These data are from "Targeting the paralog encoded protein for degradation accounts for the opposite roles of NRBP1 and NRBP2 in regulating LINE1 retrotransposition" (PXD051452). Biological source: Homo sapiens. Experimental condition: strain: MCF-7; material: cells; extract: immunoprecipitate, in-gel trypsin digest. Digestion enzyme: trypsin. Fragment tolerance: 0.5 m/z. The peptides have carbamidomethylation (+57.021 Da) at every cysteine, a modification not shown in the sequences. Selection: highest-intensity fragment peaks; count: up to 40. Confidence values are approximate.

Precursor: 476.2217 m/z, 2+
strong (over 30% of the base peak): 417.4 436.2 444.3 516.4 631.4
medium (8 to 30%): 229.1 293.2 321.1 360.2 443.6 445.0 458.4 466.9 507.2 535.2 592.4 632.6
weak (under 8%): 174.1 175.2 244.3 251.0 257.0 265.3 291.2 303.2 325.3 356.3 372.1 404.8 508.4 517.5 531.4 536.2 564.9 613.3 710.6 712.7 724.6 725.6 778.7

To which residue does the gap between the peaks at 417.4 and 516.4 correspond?
gap=99.0; residue=valine (V); residue mass=99.1

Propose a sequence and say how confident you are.
[+26.0157]-M[+15.9949]FDVGGQR (0.90)

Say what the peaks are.
- 417.4: y4
- 631.4: y6
- 436.2: b3
- 516.4: y5
- 535.2: b4
- 293.2: a2
- 321.1: b2
- 360.2: y3
- 592.4: b5
- 517.5: y5+i
- 175.2: y1
- 174.1: b1
- 613.3: y6-H2O
- 536.2: b4+i

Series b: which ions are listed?
b1, b2, b3, b4 and b5.

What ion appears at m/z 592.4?
m/z 592.4 corresponds to b5, i.e. the first 5 residues (MFDVG), charge 1+.

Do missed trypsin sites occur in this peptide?
Missed sites: 0.

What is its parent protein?
Guanine nucleotide-binding protein G(s) subunit alpha isoforms short (GNAS, P63092), residues 221 to 228 (not unique: other genes encoding it, 7).